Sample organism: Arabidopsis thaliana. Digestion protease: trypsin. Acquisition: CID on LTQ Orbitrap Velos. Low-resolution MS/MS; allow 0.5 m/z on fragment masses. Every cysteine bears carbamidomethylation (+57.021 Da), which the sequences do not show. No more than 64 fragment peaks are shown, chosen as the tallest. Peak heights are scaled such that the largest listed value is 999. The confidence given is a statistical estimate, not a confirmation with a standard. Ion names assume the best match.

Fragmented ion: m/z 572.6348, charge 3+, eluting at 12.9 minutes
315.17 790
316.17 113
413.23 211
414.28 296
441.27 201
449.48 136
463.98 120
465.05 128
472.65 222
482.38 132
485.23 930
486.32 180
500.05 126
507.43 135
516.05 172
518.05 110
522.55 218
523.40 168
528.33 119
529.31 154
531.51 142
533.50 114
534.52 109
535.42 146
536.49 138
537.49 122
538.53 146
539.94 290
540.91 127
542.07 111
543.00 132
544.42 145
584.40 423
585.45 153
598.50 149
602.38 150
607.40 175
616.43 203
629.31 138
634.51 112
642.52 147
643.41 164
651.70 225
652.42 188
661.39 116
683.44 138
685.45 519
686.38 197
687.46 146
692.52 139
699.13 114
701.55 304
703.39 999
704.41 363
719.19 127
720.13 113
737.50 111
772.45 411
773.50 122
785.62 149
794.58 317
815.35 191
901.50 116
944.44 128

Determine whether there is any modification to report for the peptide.
Negative.

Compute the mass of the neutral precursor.
1714.883 Da, the result of (m/z minus 1.00728) times 3.

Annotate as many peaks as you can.
315.17 y3 +PAK | 414.28 y4 +V | 485.23 y5 +A | 584.40 y6 +V | 685.45 y7 +T | 772.45 y8 +S | 901.50 y9 +E | 544.42 y11^2 +GE | 737.50 y14^2 +KEE | 794.58 y15^2 +N | 629.31 b5 | 815.35 b7 +GE | 944.44 b8 +E | 472.65 b8^2 | 616.43 b11^2 +STV | 701.55 b13^2 +AV | 516.05 y10^2 or b9^2 | 785.62 b15^2 or y15-18^2 | 486.32 y5 isotope | 585.45 y6 isotope | 773.50 y8 isotope

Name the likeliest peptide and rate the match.
KNKEEGEESTVAVPAK
Confidence in the match: 0.99

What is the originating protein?
DUF2996 family protein (NDHV, A8MR59), residues 61 to 76.

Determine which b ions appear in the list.
b5, b7, b8, b11 and b13.

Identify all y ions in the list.
y3, y4, y5, y6, y7, y8, y9, y11, y14 and y15.

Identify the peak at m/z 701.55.
Assignment for m/z 701.55: b13^2, i.e. the first 13 residues (KNKEEGEESTVAV), charge 2+.